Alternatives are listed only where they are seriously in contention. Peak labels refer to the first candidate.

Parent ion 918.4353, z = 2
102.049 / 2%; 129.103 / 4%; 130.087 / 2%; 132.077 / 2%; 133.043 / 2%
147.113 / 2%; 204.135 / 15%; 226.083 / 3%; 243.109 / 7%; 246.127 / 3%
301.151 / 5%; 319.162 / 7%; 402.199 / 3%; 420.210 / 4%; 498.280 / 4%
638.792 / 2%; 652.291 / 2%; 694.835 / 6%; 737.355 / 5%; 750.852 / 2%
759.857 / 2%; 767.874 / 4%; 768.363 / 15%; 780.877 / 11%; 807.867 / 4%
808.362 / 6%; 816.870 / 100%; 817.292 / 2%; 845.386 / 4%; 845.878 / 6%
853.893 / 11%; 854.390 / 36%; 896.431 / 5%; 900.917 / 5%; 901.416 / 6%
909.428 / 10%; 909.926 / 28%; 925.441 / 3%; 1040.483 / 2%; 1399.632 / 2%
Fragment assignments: 129.103 = y1-H2O | 130.087 = y1-NH3 | 133.043 = immonium C(cam) | 147.113 = y1 | 204.135 = y2 | 226.083 = b2-NH3 | 243.109 = b2 | 301.151 = y3-H2O | 319.162 = y3 | 402.199 = y4-H2O | 420.210 = y4 | 498.280 = b4 | 652.291 = b11^2 | 807.867 = b14-H2O^2 | 808.362 = b14-NH3^2 | 816.870 = b14^2 | 845.386 = b15^2 | 909.428 = parent-H2O^2 | 909.926 = parent-NH3^2 | 925.441 = b7-NH3 | 1399.632 = b12-NH3
Top hit: NQVRRC[Carbamidomethyl]QGGSC[Carbamidomethyl]ITN[Deamidated]GK (prob. 0.90)
Formula: C70H122N28O26S2; Calculated mass: 1834.8526 Da; Share of listed intensity explained: 63%; Bonds covered: 7 of 15; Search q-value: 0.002; Protein match: Calcium-activated chloride channel regulator 1 (Clca1, Q9D7Z6); Position in protein: 195-210

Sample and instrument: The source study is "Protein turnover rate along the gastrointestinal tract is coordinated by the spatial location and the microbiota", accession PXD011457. Sampled organism(s): Mus musculus. Recorded for this sample: fraction: SAX fraction pH 11. Enzymatic digestion was performed using trypsin. Fragmentation = HCD.